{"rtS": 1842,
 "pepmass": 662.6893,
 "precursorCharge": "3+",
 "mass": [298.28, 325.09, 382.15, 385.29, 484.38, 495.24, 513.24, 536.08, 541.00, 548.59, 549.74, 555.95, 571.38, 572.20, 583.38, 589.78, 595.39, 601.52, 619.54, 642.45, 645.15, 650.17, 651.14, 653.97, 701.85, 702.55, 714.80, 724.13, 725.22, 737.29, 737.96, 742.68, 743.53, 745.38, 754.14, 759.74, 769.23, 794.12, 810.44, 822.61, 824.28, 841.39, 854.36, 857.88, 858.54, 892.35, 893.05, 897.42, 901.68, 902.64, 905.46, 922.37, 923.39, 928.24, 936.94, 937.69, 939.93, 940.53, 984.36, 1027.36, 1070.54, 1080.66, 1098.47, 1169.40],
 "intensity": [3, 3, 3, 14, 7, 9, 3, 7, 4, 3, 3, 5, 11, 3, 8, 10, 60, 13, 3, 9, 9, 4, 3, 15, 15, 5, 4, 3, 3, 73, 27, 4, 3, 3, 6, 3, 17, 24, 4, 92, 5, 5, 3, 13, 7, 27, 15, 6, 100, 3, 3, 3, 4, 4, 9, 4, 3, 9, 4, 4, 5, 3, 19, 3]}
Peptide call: IASAGIANFAPLDEQNAKR (almost certain)
Chemical formula: C86H140N26O28
Monoisotopic mass: 1985.0330 Da
Cleavages seen: 11 of 18
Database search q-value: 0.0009
Measured neutral mass: 1985.046 Da
Ions assigned: 382.15 = b5-H2O, 495.24 = b6-H2O, 513.24 = b6, 536.08 = y9 2+, 571.38 = y10 2+, 595.39 = y17-H2O 3+, 601.52 = y17 3+, 645.15 = y11 2+, 701.85 = y12 2+, 737.29 = y13 2+, 745.38 = y6, 794.12 = y14 2+, 822.61 = y15 2+, 857.88 = y16 2+, 901.68 = y17 2+, 936.94 = y18 2+, 1070.54 = y9

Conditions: The biological material was derived from Lactiplantibacillus plantarum WCFS1. Conditions of this sample: strain: WCFS1; material: culture supernatant proteins; medium: chemically defined medium; extract: TCA precipitation, SDS-PAGE gel slices; genotype: lgt deletion mutant; fraction: gel slice 5. The enzyme used for digestion was trypsin. Instrument and fragmentation method: LTQ Orbitrap, CID. Fragment masses are of low resolution, good to about 0.5 m/z.